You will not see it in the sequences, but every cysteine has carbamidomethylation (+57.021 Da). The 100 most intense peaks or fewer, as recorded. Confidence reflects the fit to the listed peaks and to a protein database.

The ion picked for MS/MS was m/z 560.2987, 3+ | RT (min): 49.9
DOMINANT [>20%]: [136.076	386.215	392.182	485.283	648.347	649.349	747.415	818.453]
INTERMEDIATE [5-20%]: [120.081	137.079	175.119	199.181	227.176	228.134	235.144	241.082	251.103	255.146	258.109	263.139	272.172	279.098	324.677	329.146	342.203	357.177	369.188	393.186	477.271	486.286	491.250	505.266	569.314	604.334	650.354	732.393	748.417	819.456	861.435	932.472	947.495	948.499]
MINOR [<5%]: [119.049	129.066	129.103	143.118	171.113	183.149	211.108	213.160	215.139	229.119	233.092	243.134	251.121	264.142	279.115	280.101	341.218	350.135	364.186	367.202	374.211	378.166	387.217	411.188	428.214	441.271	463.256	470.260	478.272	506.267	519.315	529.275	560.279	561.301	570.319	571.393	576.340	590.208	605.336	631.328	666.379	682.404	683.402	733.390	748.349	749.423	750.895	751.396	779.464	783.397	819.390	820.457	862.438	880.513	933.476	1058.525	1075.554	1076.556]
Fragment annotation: 648.347 (y_5), 136.076 (immonium Y), 747.415 (y_6), 485.283 (y_4), 649.349 (y_5+i), 386.215 (y_3), 392.182 (b_3), 818.453 (y_7), 748.417 (y_6+i), 505.266 (b_4), 279.098 (b_2), 947.495 (y_8), 235.144 (VY-28 internal), 255.146 (y_2-17), 272.172 (y_2), 486.286 (y_4+i), 604.334 (b_5), 258.109 (QE internal), 228.134 (VQ internal), 861.435 (b_7), 175.119 (y_1), 948.499 (y_8+i), 263.139 (VY internal), 357.177 (VQE internal), 819.456 (y_7+i), 369.188 (y_3-17), 477.271 (a_4), 732.393 (b_6), 251.103 (a_2), 932.472 (b_8), 650.354 (y_5+2i), 342.203 (DLI internal), 324.677 (y_5^2), 137.079 (immonium Y+i), 227.176 (LI internal), 393.186 (b_3+i), 329.146 (QEA internal), 199.181 (LI-28 internal), 862.438 (b_7+i), 749.423 (y_6+2i), 428.214 (VQEA internal), 506.267 (b_4+i), 143.118 (AV-28 internal), 441.271 (DLIV internal), 387.217 (y_3+i), 605.336 (b_5+i), 529.275 (y_9-18^2), 171.113 (AV internal), 933.476 (b_8+i), 576.340 (a_5), 1075.554 (y_9), 1076.556 (y_9+i), 470.260 (IVQE internal), 280.101 (b_2+i), 820.457 (y_7+2i), 229.119 (DL internal), 364.186 (a_3), 478.272 (a_4+i), 341.218 (IVQ internal), 213.160 (IV internal), 264.142 (VY internal+i), 1058.525 (y_9-17), 374.211 (y_6^2)
Proposed peptides: {"YDLIVQEAVYVNPR": "99%"}
Molecular formula: C77H119N19O23 | Intensity explained: 86% | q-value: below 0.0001 | From protein: Hypothetical outer membrane protein (H16_A2046, Q0KA25)

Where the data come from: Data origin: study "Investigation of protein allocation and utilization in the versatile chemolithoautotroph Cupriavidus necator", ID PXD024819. The sample derives from Cupriavidus necator H16. Recorded for this sample: strain: H16 (DSM 428); genome: GCA_000009285.2; material: whole cells; setting: chemostat steady state; medium: minimal medium, ammonium limitation (fructose carbon source); dilution rate: 0.25 per hour. The peptides come from proteins digested with trypsin. Spectra from Q Exactive HF, fragmentation method HCD.